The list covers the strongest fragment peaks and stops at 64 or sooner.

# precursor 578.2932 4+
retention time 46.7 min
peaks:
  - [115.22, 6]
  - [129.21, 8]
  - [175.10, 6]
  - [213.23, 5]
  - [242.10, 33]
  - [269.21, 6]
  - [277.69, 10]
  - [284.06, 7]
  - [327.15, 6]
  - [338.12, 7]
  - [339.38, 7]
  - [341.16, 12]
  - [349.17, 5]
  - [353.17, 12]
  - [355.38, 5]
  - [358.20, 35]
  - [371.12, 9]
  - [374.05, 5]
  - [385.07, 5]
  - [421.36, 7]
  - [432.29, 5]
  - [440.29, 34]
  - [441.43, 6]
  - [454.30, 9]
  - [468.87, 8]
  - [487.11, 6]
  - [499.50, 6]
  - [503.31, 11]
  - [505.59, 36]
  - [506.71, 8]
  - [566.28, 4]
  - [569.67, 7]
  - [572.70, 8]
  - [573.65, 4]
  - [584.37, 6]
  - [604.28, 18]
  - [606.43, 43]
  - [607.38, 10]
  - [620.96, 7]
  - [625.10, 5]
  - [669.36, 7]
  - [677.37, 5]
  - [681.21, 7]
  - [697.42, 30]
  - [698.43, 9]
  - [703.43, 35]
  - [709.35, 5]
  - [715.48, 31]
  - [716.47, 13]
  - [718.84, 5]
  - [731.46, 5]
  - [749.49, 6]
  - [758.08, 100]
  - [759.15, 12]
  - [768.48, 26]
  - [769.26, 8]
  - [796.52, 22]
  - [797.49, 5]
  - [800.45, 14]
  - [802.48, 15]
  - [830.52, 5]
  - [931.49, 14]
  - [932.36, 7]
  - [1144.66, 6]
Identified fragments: 175.10 y(1), 503.31 y(4), 715.48 y(6), 358.20 y(6) 2+, 830.52 y(7), 931.49 y(8), 1144.66 y(11), 572.70 y(11) 2+, 454.30 y(13) 3+, 709.35 y(14) 2+, 758.08 y(15) 2+, 505.59 y(15) 3+, 327.15 b(3), 440.29 b(4), 269.21 b(5) 2+, 697.42 b(6), 796.52 b(7), 129.21 a(1), 242.10 a(2), 768.48 a(7), 441.43 b(4) M+1, 716.47 y(6) M+1, 797.49 b(7) M+1, 932.36 y(8) M+1
Best match: RLGIPC[Carbamidomethyl]VPGSEGGVTDPDEAKR
Confidence: 99%
Mods: carbamidomethylation on C6
Molecular formula: C96H160N30O34S
Calculated monoisotopic mass: 2309.1434 Da
Intensity explained: 56%
Taxon: Methylorubrum extorquens
Neutral mass: 2309.144 Da
Residues the ladder does not order: R1-G3, S10-E11, G12-V14, P17-D18, E19-K21

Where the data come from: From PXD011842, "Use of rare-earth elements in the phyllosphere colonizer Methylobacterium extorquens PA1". The sample originates from Methylorubrum extorquens PA1. The digest was prepared with trypsin. Precursors were fragmented using HCD; instrument: Orbitrap Fusion. Fragment masses are of low resolution, good to about 0.5 m/z.